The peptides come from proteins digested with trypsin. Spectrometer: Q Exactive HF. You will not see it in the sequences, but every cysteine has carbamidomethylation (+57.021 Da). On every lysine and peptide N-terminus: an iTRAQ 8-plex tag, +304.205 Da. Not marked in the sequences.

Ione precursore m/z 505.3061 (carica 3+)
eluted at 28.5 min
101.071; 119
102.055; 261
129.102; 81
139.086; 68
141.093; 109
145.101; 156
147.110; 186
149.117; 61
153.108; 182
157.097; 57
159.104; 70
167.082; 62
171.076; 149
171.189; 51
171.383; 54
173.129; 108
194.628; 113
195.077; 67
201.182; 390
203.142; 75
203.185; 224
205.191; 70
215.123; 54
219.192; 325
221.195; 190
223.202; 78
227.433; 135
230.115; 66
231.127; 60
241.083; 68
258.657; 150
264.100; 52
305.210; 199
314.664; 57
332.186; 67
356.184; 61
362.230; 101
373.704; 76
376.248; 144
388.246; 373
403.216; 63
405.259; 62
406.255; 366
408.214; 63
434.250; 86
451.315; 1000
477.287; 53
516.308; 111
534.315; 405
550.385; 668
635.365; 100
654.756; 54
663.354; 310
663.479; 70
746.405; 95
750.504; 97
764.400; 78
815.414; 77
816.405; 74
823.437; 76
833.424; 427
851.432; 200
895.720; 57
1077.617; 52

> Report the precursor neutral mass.
Computed: 1512.896 Da. Method: (m/z − 1.00728) × 3.

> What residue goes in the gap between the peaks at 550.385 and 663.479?
gap=113.094; residue=leucine or isoleucine (L/I); residue mass=113.084

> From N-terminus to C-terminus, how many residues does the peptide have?
Residue count: 8.

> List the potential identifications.
TQETSIVK [confident]

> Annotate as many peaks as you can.
immonium Q	101.071
immonium E	102.055
intact tag	305.210
b1	406.255
y1	451.315
b2-H2O	516.308
b2	534.315
y2	550.385
a3	635.365
b3	663.354
y3	663.479
b4-H2O	746.405
y4	750.504
b4	764.400
a5	823.437
b5-H2O	833.424
b5	851.432